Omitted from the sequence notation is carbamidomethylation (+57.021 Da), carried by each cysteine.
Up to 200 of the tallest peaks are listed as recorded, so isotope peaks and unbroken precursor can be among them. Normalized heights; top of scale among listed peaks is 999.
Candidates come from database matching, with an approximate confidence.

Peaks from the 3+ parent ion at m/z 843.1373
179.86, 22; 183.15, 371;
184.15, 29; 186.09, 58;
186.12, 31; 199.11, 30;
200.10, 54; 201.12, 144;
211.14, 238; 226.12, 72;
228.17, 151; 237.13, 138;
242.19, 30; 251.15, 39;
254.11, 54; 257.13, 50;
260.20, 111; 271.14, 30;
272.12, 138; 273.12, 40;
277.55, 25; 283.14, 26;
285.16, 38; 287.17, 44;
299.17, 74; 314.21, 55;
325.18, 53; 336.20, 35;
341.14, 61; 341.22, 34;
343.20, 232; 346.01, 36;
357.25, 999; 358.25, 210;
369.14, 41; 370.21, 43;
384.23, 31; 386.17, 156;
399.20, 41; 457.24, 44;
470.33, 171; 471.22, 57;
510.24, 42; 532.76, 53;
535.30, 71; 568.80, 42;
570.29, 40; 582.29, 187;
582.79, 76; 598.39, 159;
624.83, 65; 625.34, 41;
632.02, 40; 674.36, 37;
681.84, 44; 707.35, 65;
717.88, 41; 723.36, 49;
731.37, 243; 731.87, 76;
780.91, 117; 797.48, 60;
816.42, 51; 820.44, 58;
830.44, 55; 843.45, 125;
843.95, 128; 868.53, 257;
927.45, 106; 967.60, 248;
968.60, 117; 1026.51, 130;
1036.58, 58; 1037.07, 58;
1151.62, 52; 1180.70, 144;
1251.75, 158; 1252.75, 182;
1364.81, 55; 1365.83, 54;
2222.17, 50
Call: VKDNPTSGQVHLANVVAAQGALPIK, probability 0.99
Elemental formula: C111H187N33O34
Calculated monoisotopic mass: 2526.3918 Da
Intensity explained: 67%
Protein: Heme-binding protein (LMG27198_13450, A0A9W6GSN7)
Residues: 104-128
Measured neutral mass: 2526.390 Da
Residues whose order the peaks leave open: V1-K2, P5-Q9, A18-Q19, G20-A21, I24-K25
Fragment assignments: 186.09 (int. GQ); 199.11 (int. PT); 200.10 (int. AQ); 211.14 (b2-NH3); 228.17 (b2); 237.13 (int. VH); 242.19 (y2-H2O); 251.15 (int. HL); 257.13 (int. AQG); 260.20 (y2); 271.14 (int. AAQ); 273.12 (int. SGQ); 285.16 (int. GQV); 299.17 (int. LAN); 325.18 (b3-H2O); 341.22 (int. VVAA); 343.20 (b3); 357.25 (y3); 358.25 (y3+i); 370.21 (int. VAAQ); 384.23 (int. ANVV); 457.24 (b4); 470.33 (y4); 471.22 (int. PTSGQ); 570.29 (int. PTSGQV); 582.29 (b11^2); 582.79 (b11^2+i); 598.39 (y6); 731.37 (b14^2); 731.87 (b14^2+i); 780.91 (b15^2); 797.48 (y8); 830.44 (b16^2); 868.53 (y9); 927.45 (b9); 967.60 (y10); 968.60 (y10+i); 1026.51 (b10); 1180.70 (y12); 1251.75 (y13); 1252.75 (y13+i); 1364.81 (y14)

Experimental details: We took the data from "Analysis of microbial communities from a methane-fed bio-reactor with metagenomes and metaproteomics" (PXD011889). Sample details: organism: bioreactor microbial community (Methylocystis, Pseudoxanthomonas, Meiothermus); treatment: methane with selenate as electron acceptor. Proteins were digested with trypsin. Spectra from Q Exactive Plus, fragmentation method HCD.